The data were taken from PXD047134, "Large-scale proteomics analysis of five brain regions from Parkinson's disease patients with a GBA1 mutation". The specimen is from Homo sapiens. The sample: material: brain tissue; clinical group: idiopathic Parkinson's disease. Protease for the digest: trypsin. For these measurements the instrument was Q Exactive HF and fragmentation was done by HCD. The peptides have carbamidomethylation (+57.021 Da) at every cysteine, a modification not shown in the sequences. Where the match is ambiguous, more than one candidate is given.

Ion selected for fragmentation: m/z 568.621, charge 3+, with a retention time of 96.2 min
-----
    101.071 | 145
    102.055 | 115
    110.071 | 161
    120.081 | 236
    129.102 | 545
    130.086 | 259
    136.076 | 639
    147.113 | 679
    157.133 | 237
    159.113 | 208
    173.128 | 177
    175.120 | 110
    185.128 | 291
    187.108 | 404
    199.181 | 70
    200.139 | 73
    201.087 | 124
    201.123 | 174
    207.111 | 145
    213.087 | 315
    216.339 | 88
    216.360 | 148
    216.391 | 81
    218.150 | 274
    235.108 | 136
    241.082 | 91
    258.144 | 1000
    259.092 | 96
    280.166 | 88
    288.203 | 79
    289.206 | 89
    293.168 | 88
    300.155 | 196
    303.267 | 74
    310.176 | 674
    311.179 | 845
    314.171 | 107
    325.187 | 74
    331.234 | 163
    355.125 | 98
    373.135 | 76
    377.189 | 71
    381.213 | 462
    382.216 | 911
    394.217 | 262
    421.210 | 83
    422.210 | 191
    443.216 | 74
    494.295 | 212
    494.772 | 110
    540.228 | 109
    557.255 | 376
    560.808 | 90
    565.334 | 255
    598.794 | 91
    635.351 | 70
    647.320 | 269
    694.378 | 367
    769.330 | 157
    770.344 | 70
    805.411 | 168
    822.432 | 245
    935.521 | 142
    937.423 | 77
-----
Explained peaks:
  101.071 Q immonium
  102.055 E immonium
  129.102 y1-18
  130.086 y1-17
  136.076 Y immonium
  147.113 y1
  157.133 a2
  185.128 b2
  200.139 y2-18
  201.123 y2-17
  218.150 y2
  314.171 b3
  331.234 y3
  355.125 int. EEN-18
  373.135 int. EEN
  443.216 b4
  494.295 y4
  540.228 b5-17
  557.255 b5
  565.334 y5
  694.378 y6
  769.330 b7
  805.411 y7-17
  822.432 y7
  935.521 y8
Match: LAEENPDLQEAYIAK
Probability: 0.99
Bonds covered: 12 of 14
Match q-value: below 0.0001
Order taken from the database: L1-A2, P6-D7